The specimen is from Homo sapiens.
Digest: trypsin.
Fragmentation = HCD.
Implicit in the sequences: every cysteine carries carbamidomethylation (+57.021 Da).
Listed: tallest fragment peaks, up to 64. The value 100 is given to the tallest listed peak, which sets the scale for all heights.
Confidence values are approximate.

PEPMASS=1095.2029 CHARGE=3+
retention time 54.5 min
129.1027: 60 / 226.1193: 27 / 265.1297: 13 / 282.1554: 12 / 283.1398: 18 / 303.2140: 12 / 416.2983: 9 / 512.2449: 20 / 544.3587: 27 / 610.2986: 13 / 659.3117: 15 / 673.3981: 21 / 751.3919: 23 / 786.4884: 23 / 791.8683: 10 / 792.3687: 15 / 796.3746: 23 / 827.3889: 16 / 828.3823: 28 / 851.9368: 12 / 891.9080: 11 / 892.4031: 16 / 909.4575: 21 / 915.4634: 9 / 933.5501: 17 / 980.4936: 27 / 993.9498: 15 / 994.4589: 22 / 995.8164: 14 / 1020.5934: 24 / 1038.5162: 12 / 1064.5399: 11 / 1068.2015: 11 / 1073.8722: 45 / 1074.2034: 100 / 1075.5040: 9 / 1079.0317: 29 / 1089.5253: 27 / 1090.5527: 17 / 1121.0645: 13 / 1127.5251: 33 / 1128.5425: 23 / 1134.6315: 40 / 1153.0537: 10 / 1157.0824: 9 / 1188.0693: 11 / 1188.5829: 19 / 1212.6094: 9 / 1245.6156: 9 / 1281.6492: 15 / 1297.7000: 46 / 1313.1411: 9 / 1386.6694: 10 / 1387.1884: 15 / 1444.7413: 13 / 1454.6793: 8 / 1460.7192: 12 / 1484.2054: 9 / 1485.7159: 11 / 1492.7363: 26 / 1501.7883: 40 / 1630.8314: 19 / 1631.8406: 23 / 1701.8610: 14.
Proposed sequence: GNKPDFHLAM(+15.99)PTEQAEGFYNSFLEQLRK [very high]
Modified residues: oxidation on M10
Formula: C147H219N39O45S
Calculated monoisotopic mass: 3282.5768 Da
Precursor error: +3.1 ppm
Share of listed intensity explained: 78%
Bonds covered: 21 of 27
Measured neutral mass: 3282.587 Da
Order not fixed by the main ion series: G1-K3, P4-D5, P11-E13, R27-K28
Fragment matches: 129.10 [y1-H2O], 282.16 [b3-H2O], 283.14 [b3-NH3], 303.21 [y2], 416.30 [y3], 512.24 [b5], 544.36 [y4], 610.30 [int. PDFHL], 659.31 [b6], 673.40 [y5], 751.39 [y12++], 786.49 [y6], 791.87 [b14++], 792.37 [b14++ 13C], 796.37 [b7], 827.39 [b15++], 891.91 [b16++], 892.40 [b16++ 13C], 909.46 [b8], 915.46 [y15++], 933.55 [y7], 980.49 [b9], 993.95 [b18++], 994.46 [b18++ 13C], 1020.59 [y8], 1073.87 [parent-CH4SO+++], 1074.20 [parent-CH4SO+++ 13C], 1075.50 [b19++], 1079.03 [y18++], 1089.53 [parent-NH3+++], 1127.53 [b10], 1134.63 [y9], 1188.07 [y20++], 1297.70 [y10], 1313.14 [y22++], 1386.67 [y23++], 1444.74 [y11], 1454.68 [b13], 1460.72 [y25-CH4SO++], 1484.21 [y25-NH3++], 1492.74 [y25++], 1501.79 [y12], 1630.83 [y13], 1631.84 [y13 13C], 1701.86 [y14]